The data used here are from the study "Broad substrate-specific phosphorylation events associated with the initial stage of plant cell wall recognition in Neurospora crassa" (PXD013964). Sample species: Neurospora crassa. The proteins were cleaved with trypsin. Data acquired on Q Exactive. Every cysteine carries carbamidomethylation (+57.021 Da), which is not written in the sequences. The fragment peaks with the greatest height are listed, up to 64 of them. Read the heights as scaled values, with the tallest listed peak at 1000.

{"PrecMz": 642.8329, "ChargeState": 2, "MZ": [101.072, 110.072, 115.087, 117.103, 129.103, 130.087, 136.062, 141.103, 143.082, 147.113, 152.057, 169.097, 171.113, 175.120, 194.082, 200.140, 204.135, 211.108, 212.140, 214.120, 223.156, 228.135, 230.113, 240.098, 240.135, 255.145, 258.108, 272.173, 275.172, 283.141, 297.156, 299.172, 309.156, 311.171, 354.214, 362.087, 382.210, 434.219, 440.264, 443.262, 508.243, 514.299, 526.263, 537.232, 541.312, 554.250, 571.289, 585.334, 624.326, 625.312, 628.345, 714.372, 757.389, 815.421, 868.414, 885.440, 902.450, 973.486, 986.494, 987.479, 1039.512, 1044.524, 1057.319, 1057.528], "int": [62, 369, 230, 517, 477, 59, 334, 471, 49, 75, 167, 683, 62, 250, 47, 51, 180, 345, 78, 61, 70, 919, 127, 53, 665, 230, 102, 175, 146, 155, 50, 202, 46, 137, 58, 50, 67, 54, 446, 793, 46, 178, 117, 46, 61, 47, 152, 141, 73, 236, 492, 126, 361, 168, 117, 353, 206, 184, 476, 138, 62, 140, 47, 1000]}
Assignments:
ion	m/z
immonium Q	101.07
int(PA-CO)	141.10
int(PA)	169.10
y(1)	175.12
a(2)	200.14
b(2)-NH3	211.11
b(2)	228.14
int(TQ)	230.11
int(QE-H2O)	240.10
y(2)-NH3	255.15
int(QE)	258.11
y(2)	272.17
b(3)	299.17
b(4)-H2O	382.21
y(8)-H2O++	434.22
y(4)	440.26
y(5)	541.31
y(6)	628.35
y(7)	757.39
y(8)-NH3	868.41
y(8)	885.44
y(9)	986.49
y(10)-H2O	1039.51
y(10)	1057.53
Shortlist:
* VQATQESTPAPR (confident, 99%)
Calculated mass: 1283.6470 Da
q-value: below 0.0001
From protein: Putative tRNA (cytidine(32)/guanosine(34)-2'-O)-methyltransferase (NCU04040, Q7RZH5)
Location: 102-113
Protein's organism: Neurospora crassa
Observed mass: 1283.651 Da